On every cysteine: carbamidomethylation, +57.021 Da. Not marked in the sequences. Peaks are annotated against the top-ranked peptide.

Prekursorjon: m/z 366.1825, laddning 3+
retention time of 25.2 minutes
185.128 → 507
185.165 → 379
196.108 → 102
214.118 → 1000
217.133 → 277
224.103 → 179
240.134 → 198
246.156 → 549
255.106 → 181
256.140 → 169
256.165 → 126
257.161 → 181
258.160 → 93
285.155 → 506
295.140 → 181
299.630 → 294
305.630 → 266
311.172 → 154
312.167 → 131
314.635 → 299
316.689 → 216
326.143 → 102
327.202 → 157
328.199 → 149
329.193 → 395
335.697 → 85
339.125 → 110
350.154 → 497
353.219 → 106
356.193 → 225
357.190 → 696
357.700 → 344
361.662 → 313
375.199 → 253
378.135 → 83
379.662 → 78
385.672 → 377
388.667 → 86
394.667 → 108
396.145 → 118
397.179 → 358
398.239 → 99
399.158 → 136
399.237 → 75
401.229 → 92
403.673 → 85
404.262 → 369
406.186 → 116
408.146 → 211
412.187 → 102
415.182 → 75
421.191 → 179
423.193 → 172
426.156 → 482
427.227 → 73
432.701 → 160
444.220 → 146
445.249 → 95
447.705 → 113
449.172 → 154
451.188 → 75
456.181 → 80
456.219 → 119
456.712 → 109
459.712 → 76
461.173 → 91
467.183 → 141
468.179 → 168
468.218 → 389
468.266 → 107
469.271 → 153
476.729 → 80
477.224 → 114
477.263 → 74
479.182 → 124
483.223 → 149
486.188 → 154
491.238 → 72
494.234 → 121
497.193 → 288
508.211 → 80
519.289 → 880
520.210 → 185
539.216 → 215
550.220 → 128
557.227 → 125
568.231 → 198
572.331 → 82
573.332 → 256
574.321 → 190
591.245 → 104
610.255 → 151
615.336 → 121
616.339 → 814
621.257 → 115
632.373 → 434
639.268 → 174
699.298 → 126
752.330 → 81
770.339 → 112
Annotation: 185.128: b2 | 214.118: internal AAA | 246.156: y2 | 256.165: b3 | 285.155: internal AAAA | 305.630: y6-H2O++ | 314.635: y6++ | 327.202: b4 | 350.154: y7++ | 385.672: y8++ | 398.239: b5 | 399.158: y3 | 412.187: y9-H2O++ | 421.191: y9++ | 447.705: y10-H2O++ | 456.712: y10++ | 468.179: y4-H2O | 483.223: y11-H2O++ | 486.188: y4 | 539.216: y5-H2O | 557.227: y5 | 610.255: y6-H2O | 699.298: y7 | 752.330: y8-H2O | 770.339: y8
Putative peptide: LAAAAAAASEAR and an aluminium ion in place of three protons (+23.958 Da), position not fixed by the fragments (0.90)
Observed mass: 1095.526 Da

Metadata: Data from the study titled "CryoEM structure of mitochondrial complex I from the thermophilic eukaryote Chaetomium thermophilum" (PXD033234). Sample source (organism): Thermochaetoides thermophila. Experimental condition: material: purified mitochondrial complex I. Enzymatic digestion was performed using trypsin. Instrument: Orbitrap Fusion Lumos; fragmentation: HCD.